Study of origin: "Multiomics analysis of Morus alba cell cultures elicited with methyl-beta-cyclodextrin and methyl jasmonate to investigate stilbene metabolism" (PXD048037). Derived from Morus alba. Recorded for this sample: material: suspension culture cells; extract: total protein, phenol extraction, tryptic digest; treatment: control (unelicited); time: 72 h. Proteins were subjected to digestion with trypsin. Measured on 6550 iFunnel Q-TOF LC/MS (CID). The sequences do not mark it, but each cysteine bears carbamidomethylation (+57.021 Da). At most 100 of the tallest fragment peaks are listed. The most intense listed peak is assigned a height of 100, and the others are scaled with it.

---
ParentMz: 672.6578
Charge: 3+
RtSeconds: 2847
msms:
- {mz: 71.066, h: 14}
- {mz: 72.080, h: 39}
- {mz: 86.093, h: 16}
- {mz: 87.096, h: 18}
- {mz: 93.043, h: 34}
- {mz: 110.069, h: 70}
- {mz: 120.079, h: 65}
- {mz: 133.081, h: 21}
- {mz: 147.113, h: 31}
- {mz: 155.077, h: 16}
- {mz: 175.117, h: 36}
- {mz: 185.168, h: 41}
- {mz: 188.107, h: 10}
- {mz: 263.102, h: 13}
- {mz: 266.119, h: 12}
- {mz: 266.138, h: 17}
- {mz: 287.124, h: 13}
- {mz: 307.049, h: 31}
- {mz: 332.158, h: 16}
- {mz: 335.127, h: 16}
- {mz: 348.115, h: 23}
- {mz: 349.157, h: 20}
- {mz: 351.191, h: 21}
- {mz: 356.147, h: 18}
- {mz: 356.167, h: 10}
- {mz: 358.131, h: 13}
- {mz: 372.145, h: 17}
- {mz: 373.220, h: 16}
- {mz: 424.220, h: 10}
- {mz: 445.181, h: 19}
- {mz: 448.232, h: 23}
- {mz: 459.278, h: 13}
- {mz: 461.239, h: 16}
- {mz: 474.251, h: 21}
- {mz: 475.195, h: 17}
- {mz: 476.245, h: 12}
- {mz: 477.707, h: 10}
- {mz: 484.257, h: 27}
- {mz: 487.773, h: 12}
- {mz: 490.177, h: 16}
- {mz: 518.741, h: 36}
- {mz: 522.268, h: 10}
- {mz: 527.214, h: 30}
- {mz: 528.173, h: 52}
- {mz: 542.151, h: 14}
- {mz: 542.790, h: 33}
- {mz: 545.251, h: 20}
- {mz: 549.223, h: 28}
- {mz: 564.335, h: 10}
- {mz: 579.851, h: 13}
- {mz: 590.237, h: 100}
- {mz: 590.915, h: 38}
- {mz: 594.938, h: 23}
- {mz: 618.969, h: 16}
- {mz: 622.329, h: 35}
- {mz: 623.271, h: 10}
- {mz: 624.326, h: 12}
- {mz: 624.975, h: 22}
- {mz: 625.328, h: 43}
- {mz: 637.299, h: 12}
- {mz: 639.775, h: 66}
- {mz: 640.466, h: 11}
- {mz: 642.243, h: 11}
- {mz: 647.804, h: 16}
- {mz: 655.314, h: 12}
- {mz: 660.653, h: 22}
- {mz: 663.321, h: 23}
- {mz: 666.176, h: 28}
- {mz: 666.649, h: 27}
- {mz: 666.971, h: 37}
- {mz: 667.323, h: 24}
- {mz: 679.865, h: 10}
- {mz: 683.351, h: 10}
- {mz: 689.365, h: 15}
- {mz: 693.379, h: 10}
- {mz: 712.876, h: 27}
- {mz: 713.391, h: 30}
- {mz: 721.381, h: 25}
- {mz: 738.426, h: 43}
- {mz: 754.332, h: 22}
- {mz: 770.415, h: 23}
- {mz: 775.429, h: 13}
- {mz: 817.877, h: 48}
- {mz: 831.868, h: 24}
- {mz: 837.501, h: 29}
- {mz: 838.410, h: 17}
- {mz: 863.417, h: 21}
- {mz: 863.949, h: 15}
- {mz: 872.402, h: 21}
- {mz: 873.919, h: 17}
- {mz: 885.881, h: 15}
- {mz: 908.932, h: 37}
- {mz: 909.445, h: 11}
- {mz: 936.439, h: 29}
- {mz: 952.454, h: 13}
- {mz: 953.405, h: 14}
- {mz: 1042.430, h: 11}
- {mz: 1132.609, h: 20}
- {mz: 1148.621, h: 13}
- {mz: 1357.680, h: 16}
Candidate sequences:
- (fo)-DFGEDHEALHVVQQHVK (likely, 65%)
- another sequence or form (unlikely, 35%)
Identified fragments: 590.237 [b10 2+] | 110.069 [imm H] | 639.775 [b11 2+] | 120.079 [imm F] | 738.426 [y6] | 72.080 [imm V] | 666.971 [parent-NH3 3+] | 622.329 [y5-NH3] | 147.113 [y1] | 837.501 [y7] | 666.649 [parent-H2O 3+] | 348.115 [b3] | 770.415 [y13 2+] | 86.093 [imm L/I] | 885.881 [b15 2+] | 263.102 [a2] | 579.851 [y10 2+] | 487.773 [y8 2+] | 1042.430 [b9]